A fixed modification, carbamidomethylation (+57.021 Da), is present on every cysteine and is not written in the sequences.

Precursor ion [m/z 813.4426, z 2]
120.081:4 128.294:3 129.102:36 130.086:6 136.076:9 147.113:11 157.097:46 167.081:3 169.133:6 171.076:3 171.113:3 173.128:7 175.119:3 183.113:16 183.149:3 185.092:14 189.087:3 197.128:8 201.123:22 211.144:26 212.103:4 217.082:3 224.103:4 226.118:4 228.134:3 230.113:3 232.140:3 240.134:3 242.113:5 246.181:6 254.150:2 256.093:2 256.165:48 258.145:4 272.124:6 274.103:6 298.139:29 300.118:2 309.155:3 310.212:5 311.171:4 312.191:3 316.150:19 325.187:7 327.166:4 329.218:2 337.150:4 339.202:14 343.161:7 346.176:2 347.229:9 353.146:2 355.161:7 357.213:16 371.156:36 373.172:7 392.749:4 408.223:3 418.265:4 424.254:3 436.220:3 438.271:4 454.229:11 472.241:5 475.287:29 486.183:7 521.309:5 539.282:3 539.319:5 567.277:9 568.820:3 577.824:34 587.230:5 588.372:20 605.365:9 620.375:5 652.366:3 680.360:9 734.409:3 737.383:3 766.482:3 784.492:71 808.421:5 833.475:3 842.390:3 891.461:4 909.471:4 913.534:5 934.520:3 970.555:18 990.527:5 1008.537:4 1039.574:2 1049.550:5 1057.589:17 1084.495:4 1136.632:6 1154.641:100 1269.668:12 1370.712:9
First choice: GVVTDPSGEPVIGATVK - 0.99
Modified residues: none
Monoisotopic mass: 1624.8672 Da
Mass error: +2.1 ppm
Backbone bonds with an ion: 14 of 16
Neutral mass: 1624.871 Da
Order not shown by the fragments: G1-V2, P10-V11
Fragment ions:
| m/z | ion |
|---|---|
| 147.113 | y1+ |
| 246.181 | y2+ |
| 347.229 | y3+ |
| 418.265 | y4+ |
| 475.287 | y5+ |
| 588.372 | y6+ |
| 784.492 | y8+ |
| 392.749 | y8++ |
| 913.534 | y9+ |
| 970.555 | y10+ |
| 1057.589 | y11+ |
| 1154.641 | y12+ |
| 577.824 | y12++ |
| 1269.668 | y13+ |
| 1370.712 | y14+ |
| 157.097 | b2+ |
| 256.165 | b3+ |
| 357.213 | b4+ |
| 472.241 | b5+ |
| 842.390 | b9+ |
| 130.086 | y1-NH3+ |
| 329.218 | y3-H2O+ |
| 766.482 | y8-H2O+ |
| 1039.574 | y11-H2O+ |
| 1136.632 | y12-H2O+ |
| 568.820 | y12-H2O++ |
| 339.202 | b4-H2O+ |
| 454.229 | b5-H2O+ |
| 129.102 | a2+ |
| 167.081 | int PS-H2O |
| 169.133 | int PV-CO |
| 171.113 | int IG |
| 173.128 | int VT-CO |
| 183.113 | int VT-H2O |
| 185.092 | int PS |
| 189.087 | int TD-CO |
| 197.128 | int PV |
| 201.123 | int VT |
| 212.103 | int GAT-H2O |
| 217.082 | int TD |
| 224.103 | int PSG-H2O |
| 230.113 | int GAT |
| 242.113 | int PSG |
| 256.093 | int SGE-H2O |
| 274.103 | int SGE |
| 298.139 | int VTD-H2O |
| 300.118 | int DPS |
| 310.212 | int PVI |
| 316.150 | int VTD |
| 371.156 | int PSGE |
| 438.271 | int PVIGA |
| 539.319 | int PVIGAT |
| 567.277 | int PSGEPV |

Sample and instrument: Proteins were digested with trypsin. Fragmentation by HCD; spectra measured on Q Exactive.